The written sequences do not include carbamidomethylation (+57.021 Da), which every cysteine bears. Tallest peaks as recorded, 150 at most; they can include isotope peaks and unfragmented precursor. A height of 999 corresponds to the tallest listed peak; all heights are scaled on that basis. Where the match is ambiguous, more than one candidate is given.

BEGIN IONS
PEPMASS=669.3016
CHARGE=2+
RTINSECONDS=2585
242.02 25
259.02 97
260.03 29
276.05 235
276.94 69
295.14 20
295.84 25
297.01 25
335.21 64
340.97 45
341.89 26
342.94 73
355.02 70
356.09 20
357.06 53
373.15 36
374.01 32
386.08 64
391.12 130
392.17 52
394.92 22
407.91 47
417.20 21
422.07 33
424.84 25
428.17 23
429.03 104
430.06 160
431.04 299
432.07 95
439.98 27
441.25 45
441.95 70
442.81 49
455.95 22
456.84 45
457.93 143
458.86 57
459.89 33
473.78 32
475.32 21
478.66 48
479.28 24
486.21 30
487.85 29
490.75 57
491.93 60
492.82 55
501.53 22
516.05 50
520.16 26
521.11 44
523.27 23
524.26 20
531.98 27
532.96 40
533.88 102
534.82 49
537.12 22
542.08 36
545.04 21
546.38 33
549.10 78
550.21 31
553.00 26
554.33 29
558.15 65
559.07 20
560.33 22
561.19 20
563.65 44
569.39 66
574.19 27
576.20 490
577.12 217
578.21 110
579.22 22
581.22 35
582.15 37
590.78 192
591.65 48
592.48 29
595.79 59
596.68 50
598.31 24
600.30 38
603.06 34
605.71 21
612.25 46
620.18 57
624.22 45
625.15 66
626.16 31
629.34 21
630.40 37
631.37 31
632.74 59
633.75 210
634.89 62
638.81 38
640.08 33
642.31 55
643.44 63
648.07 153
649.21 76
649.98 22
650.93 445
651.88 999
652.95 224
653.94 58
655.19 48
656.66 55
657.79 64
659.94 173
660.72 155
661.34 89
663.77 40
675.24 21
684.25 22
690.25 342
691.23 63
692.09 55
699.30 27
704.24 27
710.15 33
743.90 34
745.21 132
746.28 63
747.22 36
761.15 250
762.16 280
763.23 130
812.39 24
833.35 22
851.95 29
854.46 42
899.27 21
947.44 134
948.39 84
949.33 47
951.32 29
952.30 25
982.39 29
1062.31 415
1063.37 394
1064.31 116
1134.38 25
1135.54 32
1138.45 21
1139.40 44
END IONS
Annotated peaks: y3 (335.21), y4 (422.07), y5 (479.28), y6 (576.20), y7 (690.25), y8 (761.15), y9 (947.44), y10 (1062.31), b2 (276.05), b3 (391.12), b5 (648.07), b6 (762.16), b10 (1134.38), b2-NH3 (259.02), b6-NH3 (745.21), b5 iso1 (649.21), y7 iso1 (691.23), b6-NH3 iso1 (746.28), b6 iso1 (763.23), y9 iso1 (948.39)
Potential peptides:
1. FQDWANPGSMGK (0.99)
Theoretical neutral mass: 1336.5870 Da
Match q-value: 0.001

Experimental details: The protein sample was treated with trypsin for digestion. Dissociation method: CID. Fragment masses are of low resolution, good to about 0.5 m/z.